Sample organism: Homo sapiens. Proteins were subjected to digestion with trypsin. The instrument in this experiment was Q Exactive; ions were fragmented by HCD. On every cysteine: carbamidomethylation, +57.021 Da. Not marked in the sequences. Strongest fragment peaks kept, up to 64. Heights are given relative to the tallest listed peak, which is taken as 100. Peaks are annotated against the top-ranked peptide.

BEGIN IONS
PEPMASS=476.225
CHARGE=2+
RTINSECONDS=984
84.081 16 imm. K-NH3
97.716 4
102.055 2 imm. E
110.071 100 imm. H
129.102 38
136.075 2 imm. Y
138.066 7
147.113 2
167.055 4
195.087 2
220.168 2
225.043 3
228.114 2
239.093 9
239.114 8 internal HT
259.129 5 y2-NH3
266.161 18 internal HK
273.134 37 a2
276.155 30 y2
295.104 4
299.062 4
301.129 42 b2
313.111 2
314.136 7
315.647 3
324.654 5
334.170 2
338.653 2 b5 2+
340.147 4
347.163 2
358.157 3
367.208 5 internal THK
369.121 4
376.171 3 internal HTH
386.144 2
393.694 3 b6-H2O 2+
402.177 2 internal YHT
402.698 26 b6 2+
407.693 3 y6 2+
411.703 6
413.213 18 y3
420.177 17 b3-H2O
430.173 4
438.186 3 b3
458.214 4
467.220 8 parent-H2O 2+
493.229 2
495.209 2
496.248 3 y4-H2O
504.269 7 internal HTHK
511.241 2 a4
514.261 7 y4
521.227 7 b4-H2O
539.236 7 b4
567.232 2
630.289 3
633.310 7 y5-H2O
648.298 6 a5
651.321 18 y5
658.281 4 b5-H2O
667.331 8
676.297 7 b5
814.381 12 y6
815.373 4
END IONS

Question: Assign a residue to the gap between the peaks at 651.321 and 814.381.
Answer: A gap of 163.060 fits tyrosine (Y), residue mass 163.063.

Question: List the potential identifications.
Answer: HYHTHKE (near certain)

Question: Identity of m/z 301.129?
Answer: The identity of the m/z 301.129 peak is b2: the first 2 residues (HY), charge 1+.

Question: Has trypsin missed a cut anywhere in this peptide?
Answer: 1 (after K6).